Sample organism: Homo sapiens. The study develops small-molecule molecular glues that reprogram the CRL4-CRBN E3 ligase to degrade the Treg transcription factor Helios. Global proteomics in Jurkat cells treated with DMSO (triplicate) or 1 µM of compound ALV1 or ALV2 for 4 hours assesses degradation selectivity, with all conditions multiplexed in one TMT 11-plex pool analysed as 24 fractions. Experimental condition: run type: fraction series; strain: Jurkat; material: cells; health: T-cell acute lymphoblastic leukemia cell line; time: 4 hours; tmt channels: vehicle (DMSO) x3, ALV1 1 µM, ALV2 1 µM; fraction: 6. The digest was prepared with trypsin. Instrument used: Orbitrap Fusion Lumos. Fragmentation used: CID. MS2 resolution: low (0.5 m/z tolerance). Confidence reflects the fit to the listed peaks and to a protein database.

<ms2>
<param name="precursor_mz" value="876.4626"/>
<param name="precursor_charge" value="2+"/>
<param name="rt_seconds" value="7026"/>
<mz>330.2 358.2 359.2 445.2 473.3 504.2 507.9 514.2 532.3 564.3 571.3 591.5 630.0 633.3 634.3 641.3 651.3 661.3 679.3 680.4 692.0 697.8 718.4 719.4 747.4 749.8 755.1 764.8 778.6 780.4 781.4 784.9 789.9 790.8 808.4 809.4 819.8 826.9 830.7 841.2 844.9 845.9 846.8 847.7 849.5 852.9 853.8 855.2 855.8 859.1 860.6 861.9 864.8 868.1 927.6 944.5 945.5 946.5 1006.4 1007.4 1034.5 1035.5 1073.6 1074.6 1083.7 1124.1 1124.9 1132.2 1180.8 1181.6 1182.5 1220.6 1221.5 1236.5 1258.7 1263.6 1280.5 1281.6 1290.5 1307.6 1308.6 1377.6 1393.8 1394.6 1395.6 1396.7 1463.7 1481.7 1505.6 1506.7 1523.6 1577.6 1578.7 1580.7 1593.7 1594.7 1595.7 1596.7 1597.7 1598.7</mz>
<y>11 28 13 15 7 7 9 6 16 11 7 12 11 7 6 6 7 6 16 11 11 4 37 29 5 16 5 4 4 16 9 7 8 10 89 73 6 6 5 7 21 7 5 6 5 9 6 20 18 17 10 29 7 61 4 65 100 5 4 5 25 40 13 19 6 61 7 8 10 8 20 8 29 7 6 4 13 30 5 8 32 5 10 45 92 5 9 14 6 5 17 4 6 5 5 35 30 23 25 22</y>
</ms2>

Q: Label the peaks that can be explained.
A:
330.2  a1
358.2  b1
359.2  y3
445.2  b2
504.2  a3
514.2  b3-H2O
532.3  b3
571.3  y5
651.3  a4
661.3  b4-H2O
679.3  b4
697.8  y12^2
718.4  y6
780.4  a5
808.4  b5
944.5  y8
1034.5  b7
1073.6  y9
1220.6  y10
1263.6  b9-NH3
1280.5  b9
1290.5  y11-NH3
1307.6  y11
1377.6  y12-NH3
1393.8  b10
1394.6  y12
1463.7  b11-NH3

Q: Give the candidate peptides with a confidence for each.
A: [TMT6plex]-QSSFEPEFVISPR (0.99)

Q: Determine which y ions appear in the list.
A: y3, y5, y6, y8, y9, y10, y11 and y12.

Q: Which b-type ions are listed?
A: b1, b2, b3, b4, b5, b7, b9 and b10.

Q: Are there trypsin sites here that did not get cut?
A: No missed cleavages.